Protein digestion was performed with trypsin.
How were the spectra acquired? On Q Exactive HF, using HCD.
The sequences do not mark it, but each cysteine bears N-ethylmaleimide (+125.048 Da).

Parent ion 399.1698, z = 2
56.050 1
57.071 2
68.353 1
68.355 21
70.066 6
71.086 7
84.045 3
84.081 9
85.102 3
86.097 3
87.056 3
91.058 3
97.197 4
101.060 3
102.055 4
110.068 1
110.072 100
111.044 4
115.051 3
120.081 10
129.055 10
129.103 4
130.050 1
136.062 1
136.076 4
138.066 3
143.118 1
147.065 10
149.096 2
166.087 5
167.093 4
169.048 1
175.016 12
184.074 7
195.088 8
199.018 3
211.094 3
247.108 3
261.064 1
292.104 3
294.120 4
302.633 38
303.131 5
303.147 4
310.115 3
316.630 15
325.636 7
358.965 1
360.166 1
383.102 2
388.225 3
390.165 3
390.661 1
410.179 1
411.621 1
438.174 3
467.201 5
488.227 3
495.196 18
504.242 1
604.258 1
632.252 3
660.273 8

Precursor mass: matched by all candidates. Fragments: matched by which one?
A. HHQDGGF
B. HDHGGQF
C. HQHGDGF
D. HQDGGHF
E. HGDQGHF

Selected: E, HGDQGHF. The b and y ion matches total 4 for A, 4 for B, 4 for C, 8 for D and 11 for E.

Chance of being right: 0.98
Interpreted peaks:
166.087 → y1
303.147 → y2
360.166 → y3
488.227 → y4
660.273 → y6
195.088 → b2
310.115 → b3
438.174 → b4
495.196 → b5
632.252 → b6
316.630 → b6 2+
292.104 → b3-H2O
167.093 → a2
410.179 → a4
467.201 → a5
604.258 → a6
390.165 → precursor-H2O 2+
390.661 → precursor-NH3 2+
84.045 → Q-NH3 immonium
110.072 → H immonium
120.081 → F immonium